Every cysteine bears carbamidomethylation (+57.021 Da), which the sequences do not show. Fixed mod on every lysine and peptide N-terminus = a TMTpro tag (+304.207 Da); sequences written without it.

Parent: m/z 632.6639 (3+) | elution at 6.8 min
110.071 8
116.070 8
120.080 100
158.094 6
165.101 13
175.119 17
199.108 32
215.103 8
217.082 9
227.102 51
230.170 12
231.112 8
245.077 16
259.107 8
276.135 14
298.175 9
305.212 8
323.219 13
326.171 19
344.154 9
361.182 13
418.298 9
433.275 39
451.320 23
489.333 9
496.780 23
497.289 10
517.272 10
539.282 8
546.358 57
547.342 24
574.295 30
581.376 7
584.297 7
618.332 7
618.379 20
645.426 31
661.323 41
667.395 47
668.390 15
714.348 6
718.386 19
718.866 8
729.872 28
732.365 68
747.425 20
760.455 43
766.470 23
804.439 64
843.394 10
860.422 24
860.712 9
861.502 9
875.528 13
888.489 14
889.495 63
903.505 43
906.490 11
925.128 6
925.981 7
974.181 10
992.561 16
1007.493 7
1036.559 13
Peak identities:
mz,ion
175.119,y1 +R
361.182,y3 +GE
517.272,y5 +GV
574.295,y6 +G
661.323,y7 +S
732.365,y8 +A
860.422,y9 +Q
1007.493,y10 +F
433.275,b1 +Q
546.358,b2 +L
645.426,b3 +V
760.455,b4 +D
889.495,b5 +E
1036.559,b6 +F
158.094,y1-NH3
344.154,y3-NH3
714.348,y8-H2O
843.394,y9-NH3
861.502,a5
215.103,int. VD
217.082,int. DE-CO
245.077,int. DE
276.135,int. FQ
120.080,immonium F
305.212,intact tag
Best match: QLVDEFQASGGVGER
Chance of being right: 0.99
Could also be: nothing close
Theoretical neutral mass: 1894.9709 Da
Mass error: -0.6 ppm
Matched intensity: 49%
Bonds covered: 12 of 14
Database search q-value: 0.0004
Protein: Carnitine O-acetyltransferase (CRAT, P43155)
Organism: Homo sapiens
Probable second peptide in the scan: LEAEGVPEVSEK/3 at m/z 632.36, with y1 451.320, b2 547.342, b3 618.379, y3 667.395, b4 747.425, b5 804.439, b6 903.505, y6 992.561

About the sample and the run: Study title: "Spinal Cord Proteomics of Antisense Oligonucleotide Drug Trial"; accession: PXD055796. The sample under study is from Homo sapiens. Protease for the digest: trypsin. Measured on Orbitrap Astral (HCD).